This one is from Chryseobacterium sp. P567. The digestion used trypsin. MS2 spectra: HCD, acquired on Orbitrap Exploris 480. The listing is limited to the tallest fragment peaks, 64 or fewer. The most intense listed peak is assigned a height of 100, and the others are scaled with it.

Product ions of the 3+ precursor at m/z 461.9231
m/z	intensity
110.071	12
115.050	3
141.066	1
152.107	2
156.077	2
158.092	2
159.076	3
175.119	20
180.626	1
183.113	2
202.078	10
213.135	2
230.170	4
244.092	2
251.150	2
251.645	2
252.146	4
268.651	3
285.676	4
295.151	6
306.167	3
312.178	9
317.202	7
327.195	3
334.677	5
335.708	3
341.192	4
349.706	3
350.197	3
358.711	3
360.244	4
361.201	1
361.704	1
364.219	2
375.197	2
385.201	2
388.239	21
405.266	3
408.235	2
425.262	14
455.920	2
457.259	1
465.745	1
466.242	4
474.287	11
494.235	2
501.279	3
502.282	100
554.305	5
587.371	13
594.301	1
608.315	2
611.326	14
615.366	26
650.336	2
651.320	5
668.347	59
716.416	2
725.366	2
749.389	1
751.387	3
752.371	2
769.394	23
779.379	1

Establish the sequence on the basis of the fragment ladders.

The precursor is at m/z 461.9231, its charge is 3+, and its neutral mass is 1382.747 Da.

y series | from C-terminus | start H2O + H+ (19.018):
y1 175.119: +156.101 = R
y2 312.178: +137.059 = H
y3 425.262: +113.084 = L/I
y4 554.305: +129.043 = E
y5 611.326: +57.021 = G
y6 668.347: +57.021 = G
y7 769.394: +101.047 = T
Spacing between the final y ion and MH+: 614.36 = an open gap

Start at 1.007 (a proton) and follow the b series from the N-terminus:
b1 317.202: +316.195 = S with the terminal +229.16
b2 388.239: +71.037 = A
b3 502.282: +114.043 = N
b4 615.366: +113.084 = L/I
b5 716.416: +101.050 = T

The spectrum matches (+229.16)-SANLTGGELHR, whose calculated mass is 1382.747 Da. The mass differences alone cannot distinguish L from I.

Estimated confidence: firm
Matched peaks: y(1) +R at 175.119, y(2) +H at 312.178, y(3) +L at 425.262, y(3)^2 at 213.135, y(4) +E at 554.305, y(5) +G at 611.326, y(5)^2 at 306.167, y(6) +G at 668.347, y(6)^2 at 334.677, y(7) +T at 769.394, y(7)^2 at 385.201, b(1) +(+229.16)-S at 317.202, b(2) +A at 388.239, b(3) +N at 502.282, b(4) +L at 615.366, b(5) +T at 716.416, y(1)-NH3 at 158.092, y(2)-NH3 at 295.151, y(3)-NH3 at 408.235, y(4)-H2O^2 at 268.651, y(5)-NH3 at 594.301, y(6)-H2O at 650.336, y(6)-NH3 at 651.320, y(7)-H2O at 751.387, y(7)-NH3 at 752.371, a(2) at 360.244, a(3) at 474.287, a(4) at 587.371, precursor-H2O^3 at 455.920, int GG at 115.050, int TG-H2O at 141.066, int TG at 159.076, int GGE at 244.092, int LH at 251.150, Imm-H at 110.071, tag ion at 230.170